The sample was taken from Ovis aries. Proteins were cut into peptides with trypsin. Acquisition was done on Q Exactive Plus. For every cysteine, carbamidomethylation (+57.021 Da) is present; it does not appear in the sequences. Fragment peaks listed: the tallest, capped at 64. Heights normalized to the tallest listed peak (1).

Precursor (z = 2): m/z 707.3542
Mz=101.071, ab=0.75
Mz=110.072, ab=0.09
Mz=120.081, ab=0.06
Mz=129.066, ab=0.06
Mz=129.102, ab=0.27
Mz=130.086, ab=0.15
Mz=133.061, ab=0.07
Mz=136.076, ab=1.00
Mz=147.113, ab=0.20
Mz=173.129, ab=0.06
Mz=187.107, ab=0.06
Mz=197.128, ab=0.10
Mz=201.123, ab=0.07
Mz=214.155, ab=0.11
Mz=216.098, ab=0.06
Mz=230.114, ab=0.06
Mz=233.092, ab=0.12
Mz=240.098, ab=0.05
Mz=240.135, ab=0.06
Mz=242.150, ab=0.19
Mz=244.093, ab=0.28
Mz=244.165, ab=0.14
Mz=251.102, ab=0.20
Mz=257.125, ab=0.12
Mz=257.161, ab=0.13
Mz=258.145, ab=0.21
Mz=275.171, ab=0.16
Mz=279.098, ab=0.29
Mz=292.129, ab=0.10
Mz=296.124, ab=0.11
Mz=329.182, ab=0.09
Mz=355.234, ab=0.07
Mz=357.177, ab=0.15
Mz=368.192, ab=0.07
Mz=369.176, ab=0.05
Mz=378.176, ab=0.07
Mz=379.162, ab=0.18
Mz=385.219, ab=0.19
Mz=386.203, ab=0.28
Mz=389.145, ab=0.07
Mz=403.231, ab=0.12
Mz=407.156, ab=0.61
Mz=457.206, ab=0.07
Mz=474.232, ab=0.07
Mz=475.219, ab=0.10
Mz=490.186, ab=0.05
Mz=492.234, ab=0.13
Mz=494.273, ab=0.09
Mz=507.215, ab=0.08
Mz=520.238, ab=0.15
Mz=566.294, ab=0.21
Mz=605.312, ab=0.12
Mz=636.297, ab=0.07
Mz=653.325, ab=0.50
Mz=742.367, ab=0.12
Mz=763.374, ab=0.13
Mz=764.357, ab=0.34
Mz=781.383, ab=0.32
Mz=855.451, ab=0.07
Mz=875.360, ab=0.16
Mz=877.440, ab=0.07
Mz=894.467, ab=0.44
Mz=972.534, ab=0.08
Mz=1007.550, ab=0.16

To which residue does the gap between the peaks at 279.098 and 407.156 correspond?
The gap equals 128.058 and corresponds to glutamine (Q), which has a residue mass of 128.059.

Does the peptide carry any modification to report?
Negative.

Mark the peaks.
y1 +K (147.113), y2 +Q (275.171), y3 +Q (403.231), y4 +Y (566.294), y5 +S (653.325), y6 +Q (781.383), y7 +L (894.467), y8 +L (1007.550), b2 +YD (279.098), b3 +Q (407.156), b4 +L (520.238), y1-18 (129.102), y1-17 (130.086), y2-18 (257.161), y2-17 (258.145), y3-18 (385.219), y3-17 (386.203), y5-17 (636.297), y6-18 (763.374), y6-17 (764.357), y7-17 (877.440), b3-18 (389.145), a2 (251.102), a3 (379.162), int QL-28 (214.155), int QS (216.098), int QL (242.150), int DQ (244.093), int QQ (257.125), int YQ (292.129), int LQS (329.182), int QLL (355.234), int DQL (357.177), int QSYQ (507.215), imm. Q (101.071), imm. Y (136.076)

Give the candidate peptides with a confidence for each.
YDQLLQSYQQK (99%)

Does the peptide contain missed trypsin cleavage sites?
None present.

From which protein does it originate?
Uncharacterized protein (LOC101113728, A0AC11ESM5), residues 464 to 474 (not unique: other genes encoding it, 1).